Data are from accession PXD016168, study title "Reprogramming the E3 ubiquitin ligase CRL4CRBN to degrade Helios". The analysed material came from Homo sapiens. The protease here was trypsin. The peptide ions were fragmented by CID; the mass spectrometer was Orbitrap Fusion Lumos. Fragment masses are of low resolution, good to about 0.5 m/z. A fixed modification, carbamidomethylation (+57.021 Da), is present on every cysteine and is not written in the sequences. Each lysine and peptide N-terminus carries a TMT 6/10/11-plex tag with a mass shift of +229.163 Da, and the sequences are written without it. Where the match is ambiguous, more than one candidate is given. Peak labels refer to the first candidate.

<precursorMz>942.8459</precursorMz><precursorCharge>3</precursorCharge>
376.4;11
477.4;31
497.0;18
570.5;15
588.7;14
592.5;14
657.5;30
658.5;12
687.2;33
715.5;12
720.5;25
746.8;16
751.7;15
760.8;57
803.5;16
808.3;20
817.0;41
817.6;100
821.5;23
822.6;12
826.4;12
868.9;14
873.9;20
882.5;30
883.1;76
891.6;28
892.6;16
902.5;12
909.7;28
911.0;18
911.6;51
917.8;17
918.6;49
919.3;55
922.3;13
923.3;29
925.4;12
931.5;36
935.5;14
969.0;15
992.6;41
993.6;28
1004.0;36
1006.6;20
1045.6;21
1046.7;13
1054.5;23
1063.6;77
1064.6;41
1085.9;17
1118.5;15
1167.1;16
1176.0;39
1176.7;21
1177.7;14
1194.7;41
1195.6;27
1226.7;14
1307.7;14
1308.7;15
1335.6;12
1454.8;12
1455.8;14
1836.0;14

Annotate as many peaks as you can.
376.4 → y1
477.4 → y2
592.5 → y3
720.5 → y4
821.5 → y5
935.5 → y6
1006.6 → y7
1063.6 → y8
1194.7 → y9
1307.7 → y10
1454.8 → y11
826.4 → y13++
969.0 → y16++
1085.9 → y18++
570.5 → b3
657.5 → b4
891.6 → b6
992.6 → b7
497.0 → b7++
1176.7 → b9
687.2 → b11++
760.8 → b12++
817.0 → b13++
882.5 → b14++
1004.0 → b17++
1054.5 → b18++
1118.5 → b19++
1176.0 → b20++
803.5 → y5-H2O
1045.6 → y8-H2O or b18-NH3++
658.5 → b4 isotope
822.6 → y5 isotope
892.6 → b6 isotope
993.6 → b7 isotope
1064.6 → y8 isotope
1195.6 → y9 isotope

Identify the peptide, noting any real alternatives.
NILSPHTPSPVFLMGANTQDTK, secure

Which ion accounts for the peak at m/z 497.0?
It is b7++ at m/z 497.0: the first 7 residues (NILSPHT), charge 2+.